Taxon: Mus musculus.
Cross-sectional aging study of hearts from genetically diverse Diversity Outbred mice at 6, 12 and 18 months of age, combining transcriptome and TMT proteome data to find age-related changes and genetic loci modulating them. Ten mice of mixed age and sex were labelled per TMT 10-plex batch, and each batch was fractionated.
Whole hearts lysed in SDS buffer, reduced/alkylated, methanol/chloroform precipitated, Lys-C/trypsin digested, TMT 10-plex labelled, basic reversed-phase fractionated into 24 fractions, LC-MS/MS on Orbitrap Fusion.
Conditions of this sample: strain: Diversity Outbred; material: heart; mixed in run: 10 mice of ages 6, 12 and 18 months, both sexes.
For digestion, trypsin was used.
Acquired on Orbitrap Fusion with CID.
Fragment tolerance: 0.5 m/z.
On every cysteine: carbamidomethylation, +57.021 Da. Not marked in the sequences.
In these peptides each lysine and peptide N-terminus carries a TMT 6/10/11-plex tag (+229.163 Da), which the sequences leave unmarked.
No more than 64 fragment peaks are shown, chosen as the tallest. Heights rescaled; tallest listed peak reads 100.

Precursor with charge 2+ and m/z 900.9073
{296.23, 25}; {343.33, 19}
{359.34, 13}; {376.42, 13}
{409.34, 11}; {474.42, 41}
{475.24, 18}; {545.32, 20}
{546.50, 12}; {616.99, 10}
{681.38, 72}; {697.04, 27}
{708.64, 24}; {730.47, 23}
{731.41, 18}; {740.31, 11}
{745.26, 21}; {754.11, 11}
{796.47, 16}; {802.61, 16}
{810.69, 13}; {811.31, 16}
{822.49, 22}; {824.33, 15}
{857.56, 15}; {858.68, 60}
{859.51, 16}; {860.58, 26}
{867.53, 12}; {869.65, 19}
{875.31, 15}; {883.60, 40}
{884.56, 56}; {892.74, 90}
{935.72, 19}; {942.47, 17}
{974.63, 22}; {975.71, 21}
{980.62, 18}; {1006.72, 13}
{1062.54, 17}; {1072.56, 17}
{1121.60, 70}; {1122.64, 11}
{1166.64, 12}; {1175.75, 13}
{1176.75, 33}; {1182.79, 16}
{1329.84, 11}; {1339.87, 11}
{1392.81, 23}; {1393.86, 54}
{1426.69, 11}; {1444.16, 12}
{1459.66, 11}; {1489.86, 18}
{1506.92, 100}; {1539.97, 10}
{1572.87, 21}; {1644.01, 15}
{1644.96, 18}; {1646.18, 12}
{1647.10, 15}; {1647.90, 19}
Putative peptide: LMAGQEDSNGCINY
Match confidence: near certain
PTMs: only the fixed ones; Theoretical neutral mass: 1799.8021 Da; Matched intensity: 16%; Cleavages seen: 10 of 13; Protein: Myosin light chain 3 (Myl3, P09542); Residues: 181-194; Precursor neutral mass: 1799.800 Da; Peptide ends: one end was not made by the enzyme
Matched peaks: 296.23: y(2), 343.33: b(1), 409.34: y(3), 474.42: b(2), 545.32: b(3), 730.47: b(5), 740.31: y(6), 859.51: b(6), 942.47: y(8), 974.63: b(7), 1175.75: b(9), 1392.81: b(11)